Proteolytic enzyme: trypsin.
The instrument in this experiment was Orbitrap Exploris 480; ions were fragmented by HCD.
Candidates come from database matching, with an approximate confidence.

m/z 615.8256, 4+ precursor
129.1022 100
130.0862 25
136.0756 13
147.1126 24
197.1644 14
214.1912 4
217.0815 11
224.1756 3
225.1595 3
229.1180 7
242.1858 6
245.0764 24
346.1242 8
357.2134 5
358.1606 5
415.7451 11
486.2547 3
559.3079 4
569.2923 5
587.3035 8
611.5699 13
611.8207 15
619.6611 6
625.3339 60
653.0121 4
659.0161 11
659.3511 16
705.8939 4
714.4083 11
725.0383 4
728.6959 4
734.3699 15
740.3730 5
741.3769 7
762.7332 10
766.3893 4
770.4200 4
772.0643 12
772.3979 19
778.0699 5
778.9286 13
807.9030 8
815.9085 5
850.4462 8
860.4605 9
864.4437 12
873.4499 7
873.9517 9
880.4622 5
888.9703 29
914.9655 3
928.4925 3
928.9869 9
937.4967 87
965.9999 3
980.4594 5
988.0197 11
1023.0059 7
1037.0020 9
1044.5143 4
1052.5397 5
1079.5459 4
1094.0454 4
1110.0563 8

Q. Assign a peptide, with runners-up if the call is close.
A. KIDETPGYENVIRDSQRGAAIK
P(correct): 0.99
Competing matches: nothing close

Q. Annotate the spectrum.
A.
m/z 129.1022: y(1)-H2O+
m/z 130.0862: y(1)-NH3+
m/z 136.0756: immonium Y
m/z 147.1126: y(1)+
m/z 214.1912: a(2)+
m/z 217.0815: internal DE-CO
m/z 224.1756: b(2)-H2O+
m/z 225.1595: b(2)-NH3+
m/z 229.1180: internal ID
m/z 242.1858: b(2)+
m/z 245.0764: internal DE
m/z 346.1242: internal DET
m/z 357.2134: b(3)+
m/z 358.1606: internal IDE
m/z 415.7451: y(8)++
m/z 486.2547: b(4)+
m/z 559.3079: a(5)+
m/z 569.2923: b(5)-H2O+
m/z 587.3035: b(5)+
m/z 611.5699: p-NH3++++
m/z 611.8207: p-NH3++++ M+1
m/z 625.3339: y(17)+++
m/z 659.0161: y(18)+++
m/z 659.3511: y(18)+++ M+1
m/z 705.8939: y(13)-NH3++
m/z 714.4083: y(13)++
m/z 734.3699: b(20)+++
m/z 740.3730: y(20)+++
m/z 741.3769: b(7)+
m/z 770.4200: y(14)-NH3++
m/z 772.0643: b(21)+++
m/z 772.3979: b(21)+++ M+1
m/z 778.0699: y(21)+++
m/z 778.9286: y(14)++
m/z 815.9085: b(14)++
m/z 860.4605: y(15)++
m/z 880.4622: y(16)-NH3++
m/z 888.9703: y(16)++
m/z 928.4925: y(9)-NH3+
m/z 928.9869: y(17)-NH3++
m/z 937.4967: y(17)++
m/z 988.0197: y(18)++
m/z 1052.5397: y(19)++
m/z 1110.0563: y(20)++

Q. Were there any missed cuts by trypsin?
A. Missed cleavages: 3; C-terminal to K1, R13 and R17.